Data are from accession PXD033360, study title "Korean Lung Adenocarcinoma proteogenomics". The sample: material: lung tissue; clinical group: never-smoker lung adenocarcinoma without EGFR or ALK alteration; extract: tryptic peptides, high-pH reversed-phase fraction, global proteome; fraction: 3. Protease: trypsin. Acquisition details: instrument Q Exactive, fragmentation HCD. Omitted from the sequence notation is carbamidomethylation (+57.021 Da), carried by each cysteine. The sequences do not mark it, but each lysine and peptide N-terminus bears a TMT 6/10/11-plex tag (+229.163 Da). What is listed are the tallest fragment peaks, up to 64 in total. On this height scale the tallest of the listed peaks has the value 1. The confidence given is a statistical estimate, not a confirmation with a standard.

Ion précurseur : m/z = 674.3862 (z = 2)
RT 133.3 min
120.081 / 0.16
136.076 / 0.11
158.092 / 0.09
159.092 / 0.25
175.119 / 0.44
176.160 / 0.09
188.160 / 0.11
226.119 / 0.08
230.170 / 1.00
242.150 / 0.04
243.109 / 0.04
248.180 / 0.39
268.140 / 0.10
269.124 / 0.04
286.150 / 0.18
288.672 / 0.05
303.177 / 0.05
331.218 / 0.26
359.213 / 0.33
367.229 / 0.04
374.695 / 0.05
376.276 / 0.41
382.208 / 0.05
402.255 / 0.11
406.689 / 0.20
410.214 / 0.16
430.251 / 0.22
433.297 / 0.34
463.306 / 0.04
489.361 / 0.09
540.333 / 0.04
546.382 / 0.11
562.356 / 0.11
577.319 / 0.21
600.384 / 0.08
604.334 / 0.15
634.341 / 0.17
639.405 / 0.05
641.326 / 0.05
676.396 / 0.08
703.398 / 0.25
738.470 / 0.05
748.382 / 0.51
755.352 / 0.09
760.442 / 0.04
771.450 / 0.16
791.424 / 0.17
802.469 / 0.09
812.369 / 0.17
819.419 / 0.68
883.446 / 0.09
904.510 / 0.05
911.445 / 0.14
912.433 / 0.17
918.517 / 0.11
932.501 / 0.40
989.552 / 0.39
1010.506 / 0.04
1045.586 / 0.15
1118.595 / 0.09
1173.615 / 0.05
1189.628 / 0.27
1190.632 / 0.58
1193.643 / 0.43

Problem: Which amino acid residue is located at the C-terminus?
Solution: Arginine, written R.

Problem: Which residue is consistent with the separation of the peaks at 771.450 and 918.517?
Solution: The step is 147.067; phenylalanine (F) has residue mass 147.068 and matches it.

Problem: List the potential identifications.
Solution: EAFGNALLQR
Posterior probability: 0.90
Next best: none found

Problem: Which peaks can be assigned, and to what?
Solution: 230.170 is whole tag, 819.419 is b6, 748.382 is b5, 175.119 is y1, 932.501 is b7, 989.552 is y9, 359.213 is b1, 331.218 is a1, 430.251 is b2, 577.319 is b3, 286.150 is y2-NH3, 791.424 is a6, 634.341 is b4, 120.081 is immonium F, 771.450 is y7, 1045.586 is b8, 918.517 is y8, 402.255 is a2, 158.092 is y1-NH3, 600.384 is y5, 904.510 is a7, 303.177 is y2, 242.150 is int. LQ, 243.109 is int. GNA

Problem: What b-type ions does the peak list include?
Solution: b1, b2, b3, b4, b5, b6, b7 and b8.

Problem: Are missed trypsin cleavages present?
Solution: No.